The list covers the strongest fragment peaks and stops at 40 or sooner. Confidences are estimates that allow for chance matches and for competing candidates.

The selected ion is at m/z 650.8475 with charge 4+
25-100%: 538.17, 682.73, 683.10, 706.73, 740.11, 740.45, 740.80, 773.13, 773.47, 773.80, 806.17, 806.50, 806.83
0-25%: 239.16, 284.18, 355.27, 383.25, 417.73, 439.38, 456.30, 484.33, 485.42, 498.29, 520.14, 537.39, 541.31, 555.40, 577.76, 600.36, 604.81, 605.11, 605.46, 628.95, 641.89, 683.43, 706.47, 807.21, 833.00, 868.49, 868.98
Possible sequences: {"ALVVTAGEEGSTIHTQGEHIAIPAAK": 0.90}
PTMs: none | Elemental formula: C113H186N32O38 | Error: +0.1 ppm | Measured neutral mass: 2599.361 Da | Order not shown by the fragments: A1-L2, G7-E9, G10-K26
Assigned peaks: 740.45 (y22+++), 806.50 (y24+++), 773.47 (y23+++), 706.73 (y21+++), 683.43 (y7 or b14++), 284.18 (b3), 555.40 (b6), 537.39 (b6-H2O), 577.76 (y17+++), 484.33 (b5), 383.25 (b4), 456.30 (a5), 485.42 (b5 iso1)

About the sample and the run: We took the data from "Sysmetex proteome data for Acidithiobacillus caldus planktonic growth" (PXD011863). The sample analysed here came from Acidithiobacillus caldus. The sample: material: planktonic cells. The protein sample was treated with trypsin for digestion. Source instrument: LTQ Orbitrap Elite. Expect fragment mass errors of up to 0.5 m/z.